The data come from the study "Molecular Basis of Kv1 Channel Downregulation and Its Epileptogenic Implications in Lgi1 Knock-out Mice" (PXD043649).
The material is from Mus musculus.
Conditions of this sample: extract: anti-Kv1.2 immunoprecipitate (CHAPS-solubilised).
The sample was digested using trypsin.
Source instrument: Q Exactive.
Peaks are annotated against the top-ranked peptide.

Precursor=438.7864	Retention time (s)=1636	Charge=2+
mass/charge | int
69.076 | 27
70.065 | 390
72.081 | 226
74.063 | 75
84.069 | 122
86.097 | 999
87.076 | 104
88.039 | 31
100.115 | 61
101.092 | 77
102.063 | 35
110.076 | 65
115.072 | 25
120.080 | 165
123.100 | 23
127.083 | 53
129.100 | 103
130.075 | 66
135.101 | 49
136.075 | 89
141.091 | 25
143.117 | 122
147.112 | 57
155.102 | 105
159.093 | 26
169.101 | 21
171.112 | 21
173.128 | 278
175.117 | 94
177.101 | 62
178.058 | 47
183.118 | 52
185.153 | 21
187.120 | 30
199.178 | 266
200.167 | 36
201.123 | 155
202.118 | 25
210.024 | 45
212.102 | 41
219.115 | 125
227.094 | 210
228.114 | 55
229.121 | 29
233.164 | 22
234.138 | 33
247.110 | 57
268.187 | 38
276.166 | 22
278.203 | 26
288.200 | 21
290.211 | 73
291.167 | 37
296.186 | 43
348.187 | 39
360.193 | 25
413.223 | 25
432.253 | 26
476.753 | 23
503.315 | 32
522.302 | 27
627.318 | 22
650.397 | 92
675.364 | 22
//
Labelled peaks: {"147.112": "y1 +K", "201.123": "b2 +SI", "348.187": "b3 +F", "173.128": "a2", "86.097": "imm(L/I)", "120.080": "imm(F)"}
Best match: SIFIRLK [long shot, 30%]; alternatively SLFIRLK [long shot, 30%]; alternatively something else [toss-up, 40%]
Observed mass: 875.558 Da